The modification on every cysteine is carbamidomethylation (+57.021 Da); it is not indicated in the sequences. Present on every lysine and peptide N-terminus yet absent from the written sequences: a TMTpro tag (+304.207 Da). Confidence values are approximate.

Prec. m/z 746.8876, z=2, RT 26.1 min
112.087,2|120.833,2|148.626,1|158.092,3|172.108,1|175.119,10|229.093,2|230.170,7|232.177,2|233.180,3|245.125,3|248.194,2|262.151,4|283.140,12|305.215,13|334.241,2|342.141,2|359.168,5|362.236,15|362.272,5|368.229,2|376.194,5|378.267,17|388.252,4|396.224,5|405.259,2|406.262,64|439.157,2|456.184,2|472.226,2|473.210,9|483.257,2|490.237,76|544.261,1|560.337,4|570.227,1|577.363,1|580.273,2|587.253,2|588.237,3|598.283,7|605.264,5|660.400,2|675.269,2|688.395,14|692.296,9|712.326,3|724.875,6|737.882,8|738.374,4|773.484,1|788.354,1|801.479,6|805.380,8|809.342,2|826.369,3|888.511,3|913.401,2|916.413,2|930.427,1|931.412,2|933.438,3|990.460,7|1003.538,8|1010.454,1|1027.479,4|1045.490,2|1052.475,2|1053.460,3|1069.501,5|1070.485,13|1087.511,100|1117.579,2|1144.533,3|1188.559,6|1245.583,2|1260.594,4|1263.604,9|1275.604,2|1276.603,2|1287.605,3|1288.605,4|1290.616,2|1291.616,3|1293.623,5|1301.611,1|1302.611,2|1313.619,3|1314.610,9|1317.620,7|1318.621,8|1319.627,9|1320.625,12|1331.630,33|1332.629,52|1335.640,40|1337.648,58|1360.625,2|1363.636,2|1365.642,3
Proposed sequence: TPGQLSDNNSR
Conf.: 0.99
Modifications: only the fixed ones
Elemental formula: C54[13C]7H102N18[15N]2O23
Theoretical neutral mass: 1491.7602 Da
Error: +0.3 ppm
Bonds covered: 10 of 10
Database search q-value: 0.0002
Protein match: Vacuolar protein sorting-associated protein 26B (Vps26b, Q8C0E2)
Protein's organism: Mus musculus
Identified fragments:
y1: 175.119
y2: 262.151
y3: 376.194
y4: 490.237
y5: 605.264
y6: 692.296
y7: 805.380
y8: 933.438
y9: 990.460
y10: 1087.511
y10^2: 544.261
b1: 406.262
b3: 560.337
b4: 688.395
b5: 801.479
b6: 888.511
b7: 1003.538
b8: 1117.579
y1-NH3: 158.092
y2-NH3: 245.125
y3-NH3: 359.168
y4-H2O: 472.226
y4-NH3: 473.210
y5-H2O: 587.253
y5-NH3: 588.237
y6-NH3: 675.269
y7-NH3: 788.354
y8-NH3: 916.413
y10-H2O: 1069.501
y10-NH3: 1070.485
a1: 378.267
a4: 660.400
a5: 773.484
precursor-H2O^2: 737.882
precursor-NH3^2: 738.374
internal NN: 229.093
internal PGQ: 283.140
internal PGQL: 396.224
internal PGQLS: 483.257
internal PGQLSD: 598.283
immonium R-NH3: 112.087
tag ion: 305.215

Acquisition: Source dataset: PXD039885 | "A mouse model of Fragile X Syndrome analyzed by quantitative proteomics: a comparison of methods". The biological material was derived from Mus musculus. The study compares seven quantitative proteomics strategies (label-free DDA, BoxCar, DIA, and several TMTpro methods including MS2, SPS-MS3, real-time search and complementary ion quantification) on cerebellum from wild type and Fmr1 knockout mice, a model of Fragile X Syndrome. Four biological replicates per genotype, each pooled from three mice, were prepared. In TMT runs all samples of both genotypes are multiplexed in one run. Recorded for this sample: material: cerebellum; tmt mix: wild type and Fmr1 knockout. The digest was prepared with trypsin. Fragment spectra were generated by HCD and measured on Orbitrap Eclipse.